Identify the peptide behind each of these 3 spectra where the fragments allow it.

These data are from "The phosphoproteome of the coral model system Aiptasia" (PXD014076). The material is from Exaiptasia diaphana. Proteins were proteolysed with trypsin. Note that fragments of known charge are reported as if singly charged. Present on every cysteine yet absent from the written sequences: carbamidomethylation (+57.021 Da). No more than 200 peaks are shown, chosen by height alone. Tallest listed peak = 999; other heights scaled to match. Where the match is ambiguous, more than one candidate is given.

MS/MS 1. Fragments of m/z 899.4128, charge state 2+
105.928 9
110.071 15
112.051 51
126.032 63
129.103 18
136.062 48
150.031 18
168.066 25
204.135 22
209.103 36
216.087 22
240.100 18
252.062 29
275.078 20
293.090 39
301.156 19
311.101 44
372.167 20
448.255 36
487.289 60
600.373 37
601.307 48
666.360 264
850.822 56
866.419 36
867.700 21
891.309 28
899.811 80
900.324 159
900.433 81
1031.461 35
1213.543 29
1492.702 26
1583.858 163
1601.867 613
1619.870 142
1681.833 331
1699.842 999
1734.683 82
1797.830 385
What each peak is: 1797.83 p, 487.29 y5, 600.37 y6, 1031.46 b8, 1213.54 b10-H3PO4, 204.14 y2, 129.10 y1-H2O
Possible peptides: {"LDRY(+79.97)SSTKS(+79.97)LPSVGK": "less likely, 35%", "LDRYSS(+79.97)TKS(+79.97)LPSVGK": "less likely, 25%", "LDRYS(+79.97)STKS(+79.97)LPSVGK": "less likely, 20%", "LDRYSST(+79.97)KS(+79.97)LPSVGK": "less likely, 5%"}

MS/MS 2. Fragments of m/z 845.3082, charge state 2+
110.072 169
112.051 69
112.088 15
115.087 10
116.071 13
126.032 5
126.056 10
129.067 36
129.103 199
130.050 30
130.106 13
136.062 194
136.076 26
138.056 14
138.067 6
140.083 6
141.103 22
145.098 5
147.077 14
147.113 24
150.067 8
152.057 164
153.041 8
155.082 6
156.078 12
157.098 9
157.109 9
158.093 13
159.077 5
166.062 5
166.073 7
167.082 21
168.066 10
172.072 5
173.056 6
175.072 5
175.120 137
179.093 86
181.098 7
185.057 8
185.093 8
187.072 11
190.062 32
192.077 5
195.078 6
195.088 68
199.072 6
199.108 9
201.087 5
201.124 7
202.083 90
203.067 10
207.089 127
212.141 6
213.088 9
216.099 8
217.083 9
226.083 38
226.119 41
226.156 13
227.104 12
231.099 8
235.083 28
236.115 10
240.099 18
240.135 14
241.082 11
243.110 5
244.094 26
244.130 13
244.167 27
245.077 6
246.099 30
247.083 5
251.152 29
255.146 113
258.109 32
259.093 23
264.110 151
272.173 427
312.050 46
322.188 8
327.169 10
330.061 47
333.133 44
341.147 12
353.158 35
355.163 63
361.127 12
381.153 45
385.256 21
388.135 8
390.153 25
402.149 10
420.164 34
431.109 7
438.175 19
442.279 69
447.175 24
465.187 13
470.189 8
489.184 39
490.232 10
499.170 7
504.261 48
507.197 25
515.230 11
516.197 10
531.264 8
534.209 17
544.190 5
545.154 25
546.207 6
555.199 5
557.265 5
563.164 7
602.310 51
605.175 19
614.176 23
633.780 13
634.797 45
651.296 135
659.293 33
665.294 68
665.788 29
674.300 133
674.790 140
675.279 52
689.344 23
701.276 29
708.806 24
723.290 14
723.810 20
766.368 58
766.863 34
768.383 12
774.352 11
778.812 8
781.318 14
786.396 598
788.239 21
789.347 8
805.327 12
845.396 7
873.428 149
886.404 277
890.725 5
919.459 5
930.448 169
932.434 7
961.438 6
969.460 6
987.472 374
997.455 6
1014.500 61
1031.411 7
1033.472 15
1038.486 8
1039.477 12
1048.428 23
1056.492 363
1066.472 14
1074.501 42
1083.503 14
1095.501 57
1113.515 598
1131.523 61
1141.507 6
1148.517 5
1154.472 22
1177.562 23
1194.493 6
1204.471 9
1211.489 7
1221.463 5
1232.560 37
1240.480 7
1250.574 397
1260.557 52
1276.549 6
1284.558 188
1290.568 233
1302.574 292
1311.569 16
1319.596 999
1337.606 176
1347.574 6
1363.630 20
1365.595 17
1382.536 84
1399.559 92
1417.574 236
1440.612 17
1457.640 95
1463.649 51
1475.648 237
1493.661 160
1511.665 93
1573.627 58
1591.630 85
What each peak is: 786.40 y7, 1113.52 y12-H3PO4, 272.17 y2, 1250.57 y13-H3PO4, 987.47 y10, 1056.49 y11-H3PO4, 1417.57 y14-H2O, 1337.61 y14-H3PO4, 110.07 immonium H, 930.45 y9, 873.43 y8, 175.12 y1, 255.15 y2-NH3, 202.08 internal GGS, 442.28 y4, 195.09 internal HG, 602.31 y5, 381.15 b4-H3PO4, 244.09 b3-H3PO4, 689.34 y6, 1154.47 y11, 385.26 y3, 167.08 internal SP-H2O, 438.18 b5-H3PO4, 605.18 b6-H3PO4, 112.09 immonium R-NH3, 147.08 internal SS-CO, 158.09 y1-NH3, 768.38 y7-H2O, 515.23 internal PSCGI, 402.15 internal PSCG, 157.11 y1-H2O, 157.10 internal SP-CO, 185.09 internal SP, 1211.49 y12, 969.46 y10-H2O, 175.07 internal SS, 557.27 y12-H3PO4 2+
Possible peptides: {"S(+79.97)SSHGS(+79.97)GGSPSCGIPR": "about even, 60%", "SSS(+79.97)HGS(+79.97)GGSPSCGIPR": "less likely, 30%", "SS(+79.97)SHGS(+79.97)GGSPSCGIPR": "less likely, 5%"}

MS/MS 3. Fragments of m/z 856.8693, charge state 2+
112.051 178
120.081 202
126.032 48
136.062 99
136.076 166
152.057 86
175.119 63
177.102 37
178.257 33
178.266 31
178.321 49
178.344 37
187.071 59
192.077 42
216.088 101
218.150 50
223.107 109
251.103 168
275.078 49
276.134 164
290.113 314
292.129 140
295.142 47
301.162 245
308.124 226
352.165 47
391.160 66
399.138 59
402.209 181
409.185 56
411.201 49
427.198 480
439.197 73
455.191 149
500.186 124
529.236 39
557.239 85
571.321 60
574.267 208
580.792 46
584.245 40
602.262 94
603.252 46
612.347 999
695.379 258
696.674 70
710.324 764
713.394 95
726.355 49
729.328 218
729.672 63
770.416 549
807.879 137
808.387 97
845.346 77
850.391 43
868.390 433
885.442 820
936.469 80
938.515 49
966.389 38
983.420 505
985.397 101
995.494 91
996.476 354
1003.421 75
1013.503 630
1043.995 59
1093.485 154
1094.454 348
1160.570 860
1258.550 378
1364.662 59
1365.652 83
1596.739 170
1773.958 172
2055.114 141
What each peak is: 612.35 y6-H3PO4, 1160.57 y11-H3PO4, 885.44 y9-H3PO4, 710.32 y6, 1013.50 y10-H3PO4, 770.42 y8-H3PO4, 983.42 y9, 427.20 a4, 868.39 y8, 1258.55 y11, 1094.45 y10-NH3, 290.11 b3-H2O, 301.16 y3-H3PO4, 308.12 b3, 574.27 a5, 120.08 immonium F, 402.21 y4-H3PO4, 251.10 b2, 136.08 immonium Y, 276.13 internal FQ, 455.19 b4, 292.13 internal SGF, 807.88 p-H3PO4 2+, 500.19 y4, 223.11 a2, 985.40 b9-H2O, 808.39 p-H3PO4 2+ M+1, 713.39 y7-H3PO4, 602.26 b5, 845.35 b7, 1003.42 b9, 439.20 internal SGFF, 391.16 internal FQD, 175.12 y1, 1364.66 y13-H3PO4, 399.14 y3, 726.36 y14-H3PO4 2+, 295.14 internal FF, 352.17 internal GFF, 580.79 y11-H3PO4 2+, 584.25 b5-H2O, 966.39 y9-NH3
Possible peptides: {"YSGFFQDGTPLTGS(+79.97)R": "almost certain, 99%"}